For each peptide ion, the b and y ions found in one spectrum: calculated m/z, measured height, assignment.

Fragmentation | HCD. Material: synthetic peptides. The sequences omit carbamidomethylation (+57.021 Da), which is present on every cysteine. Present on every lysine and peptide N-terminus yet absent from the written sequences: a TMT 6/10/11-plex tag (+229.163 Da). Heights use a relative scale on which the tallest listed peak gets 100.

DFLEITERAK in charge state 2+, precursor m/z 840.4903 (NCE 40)
345.197: 100.0 [b(1)]
376.276: 66.0 [y(1)]
447.313: 24.0 [y(2)]
473.798: 9.0 [y(6) 2+]
492.266: 48.0 [b(2)]
603.414: 22.0 [y(3)]
605.350: 30.0 [b(3)]
617.337: 12.0 [b(8) 2+]
668.395: 30.0 [y(9) 2+]
732.457: 8.0 [y(4)]
734.392: 64.0 [b(4)]
833.504: 14.0 [y(5)]
847.476: 24.0 [b(5)]
946.588: 27.0 [y(6)]
948.524: 10.0 [b(6)]
1075.631: 24.0 [y(7)]
1077.567: 18.0 [b(7)]
1188.715: 17.0 [y(8)]
1233.668: 5.0 [b(8)]
1335.783: 34.0 [y(9)]

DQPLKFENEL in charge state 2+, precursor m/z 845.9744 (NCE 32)
345.197: 77.0 [b(1)]
375.187: 2.0 [y(3)]
473.256: 56.0 [b(2)]
520.829: 44.0 [b(5) 2+]
570.308: 5.0 [b(3)]
594.363: 28.0 [b(6) 2+]
609.850: 3.0 [y(8) 2+]
651.298: 2.0 [y(5)]
658.884: 65.0 [b(7) 2+]
683.393: 13.0 [b(4)]
715.906: 49.0 [b(8) 2+]
780.427: 100.0 [b(9) 2+]
1008.556: 11.0 [y(6)]
1040.651: 5.0 [b(5)]
1121.640: 4.0 [y(7)]
1218.693: 35.0 [y(8)]
1316.761: 2.0 [b(7)]
1346.752: 18.0 [y(9)]

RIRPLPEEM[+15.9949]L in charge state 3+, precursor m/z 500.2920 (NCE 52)
132.102: 75.5 [y(1)]
193.639: 32.6 [b(1) 2+]
328.232: 32.6 [b(3) 2+]
376.758: 49.0 [b(4) 2+]
386.271: 65.3 [b(1)]
433.300: 71.4 [b(5) 2+]
481.827: 42.8 [b(6) 2+]
499.355: 40.8 [b(2)]
546.348: 100.0 [b(7) 2+]
610.869: 14.3 [b(8) 2+]
752.509: 10.2 [b(4)]

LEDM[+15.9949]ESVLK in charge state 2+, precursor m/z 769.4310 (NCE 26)
343.254: 32.0 [b(1)]
376.276: 52.0 [y(1)]
472.297: 33.0 [b(2)]
489.360: 34.0 [y(2)]
587.324: 100.0 [b(3)]
588.428: 7.0 [y(3)]
675.460: 27.0 [y(4)]
804.503: 11.0 [y(5)]
863.402: 14.0 [b(5)]
950.434: 7.0 [b(6)]
951.538: 33.0 [y(6)]
1049.502: 15.0 [b(7)]
1066.565: 13.0 [y(7)]
1162.586: 17.0 [b(8)]
1195.608: 16.0 [y(8)]

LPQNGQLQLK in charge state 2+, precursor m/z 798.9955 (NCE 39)
343.254: 100.0 [b(1)]
376.276: 59.0 [y(1)]
489.360: 27.0 [y(2)]
568.366: 10.0 [b(3)]
617.418: 33.0 [y(3)]
627.872: 15.0 [y(9) 2+]
682.409: 9.0 [b(4)]
730.502: 25.0 [y(4)]
867.489: 14.0 [b(6)]
915.582: 16.0 [y(6)]
980.573: 10.0 [b(7)]
1029.625: 15.0 [y(7)]
1108.631: 11.0 [b(8)]
1254.737: 74.0 [y(9)]

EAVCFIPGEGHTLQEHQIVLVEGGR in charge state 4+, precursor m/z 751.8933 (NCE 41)
175.119: 10.0 [y(1)]
232.140: 2.0 [y(2)]
289.162: 25.0 [y(3)]
359.213: 14.0 [b(1)]
418.204: 13.0 [y(4)]
430.250: 39.0 [b(2)]
517.273: 14.0 [y(5)]
529.318: 72.0 [b(3)]
554.317: 1.0 [y(10) 2+]
630.357: 23.0 [y(6)]
689.349: 100.0 [b(4)]
713.853: 2.0 [b(11) 2+]
729.425: 29.0 [y(7)]
739.410: 2.0 [y(13) 2+]
764.377: 1.0 [b(12) 2+]
789.934: 2.0 [y(14) 2+]
836.417: 46.0 [b(5)]
842.509: 20.0 [y(8)]
858.463: 2.0 [y(15) 2+]
886.974: 2.0 [y(16) 2+]
949.469: 14.0 [b(15) 2+]
951.495: 2.0 [y(17) 2+]
970.568: 15.0 [y(9)]
980.006: 1.0 [y(18) 2+]
1028.532: 4.0 [y(19) 2+]
1107.627: 14.0 [y(10)]
1236.670: 8.0 [y(11)]
1364.728: 8.0 [y(12)]
1426.699: 1.0 [b(11)]
1477.812: 6.0 [y(13)]
1578.860: 5.0 [y(14)]

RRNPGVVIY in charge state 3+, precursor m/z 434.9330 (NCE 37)
182.081: 29.0 [y(1)]
271.690: 1.0 [b(2) 2+]
295.165: 3.0 [y(2)]
328.711: 9.0 [b(3) 2+]
377.238: 2.0 [b(4) 2+]
386.271: 2.0 [b(1)]
405.748: 63.0 [b(5) 2+]
455.283: 100.0 [b(6) 2+]
504.817: 39.0 [b(7) 2+]
542.372: 1.0 [b(2)]
561.359: 2.0 [b(8) 2+]
810.490: 4.0 [b(5)]
909.558: 8.0 [b(6)]
1008.626: 3.0 [b(7)]